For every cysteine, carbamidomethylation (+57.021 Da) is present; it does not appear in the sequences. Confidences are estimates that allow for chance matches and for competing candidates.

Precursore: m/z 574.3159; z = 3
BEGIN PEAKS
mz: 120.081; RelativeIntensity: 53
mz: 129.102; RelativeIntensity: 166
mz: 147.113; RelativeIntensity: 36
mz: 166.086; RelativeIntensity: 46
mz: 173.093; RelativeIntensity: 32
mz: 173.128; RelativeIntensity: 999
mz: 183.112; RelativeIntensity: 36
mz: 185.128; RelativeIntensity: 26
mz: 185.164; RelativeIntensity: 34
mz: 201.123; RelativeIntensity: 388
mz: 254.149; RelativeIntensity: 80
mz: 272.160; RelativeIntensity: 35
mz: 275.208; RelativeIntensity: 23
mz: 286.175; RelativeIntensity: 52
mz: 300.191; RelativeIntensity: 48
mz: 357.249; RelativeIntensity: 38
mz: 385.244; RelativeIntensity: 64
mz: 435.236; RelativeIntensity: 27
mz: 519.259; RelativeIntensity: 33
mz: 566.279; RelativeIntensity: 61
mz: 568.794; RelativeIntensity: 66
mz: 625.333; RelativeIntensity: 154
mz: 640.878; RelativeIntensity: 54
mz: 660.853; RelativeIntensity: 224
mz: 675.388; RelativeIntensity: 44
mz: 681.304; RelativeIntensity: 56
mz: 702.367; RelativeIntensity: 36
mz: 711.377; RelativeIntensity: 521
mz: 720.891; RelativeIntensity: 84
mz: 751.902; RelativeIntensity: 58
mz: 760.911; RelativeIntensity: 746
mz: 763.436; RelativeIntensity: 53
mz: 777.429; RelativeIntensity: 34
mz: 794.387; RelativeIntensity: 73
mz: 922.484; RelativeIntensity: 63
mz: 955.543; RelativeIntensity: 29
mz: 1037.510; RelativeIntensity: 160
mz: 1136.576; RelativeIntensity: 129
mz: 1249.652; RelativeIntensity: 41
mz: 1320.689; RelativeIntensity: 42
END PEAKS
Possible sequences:
1. SIVTALVDKIDMCKK, 99%
Formula: C74H133N19O23S2
Share of listed intensity explained: 91%
Residues whose order the peaks leave open: S1-I2
Peak identities:
m/z 129.102: y1-H2O
m/z 147.113: y1
m/z 173.093: int(TA)
m/z 173.128: a2
m/z 183.112: b2-H2O
m/z 185.128: int(AL)
m/z 201.123: b2
m/z 254.149: int(VTA-H2O)
m/z 272.160: int(VTA)
m/z 275.208: y2
m/z 286.175: int(TAL)
m/z 300.191: b3
m/z 385.244: int(IVTA)
m/z 435.236: y3
m/z 519.259: y8++
m/z 566.279: y4
m/z 568.794: y9++
m/z 625.333: y10++
m/z 660.853: y11++
m/z 681.304: y5
m/z 702.367: y12-H2O++
m/z 711.377: y12++
m/z 751.902: y13-H2O++
m/z 760.911: y13++
m/z 794.387: y6
m/z 922.484: y7
m/z 1037.510: y8
m/z 1136.576: y9
m/z 1249.652: y10
m/z 1320.689: y11

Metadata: The sample derives from Homo sapiens. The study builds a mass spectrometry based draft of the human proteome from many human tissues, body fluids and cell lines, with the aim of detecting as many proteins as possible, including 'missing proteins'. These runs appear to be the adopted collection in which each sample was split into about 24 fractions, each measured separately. Fragmentation type: HCD.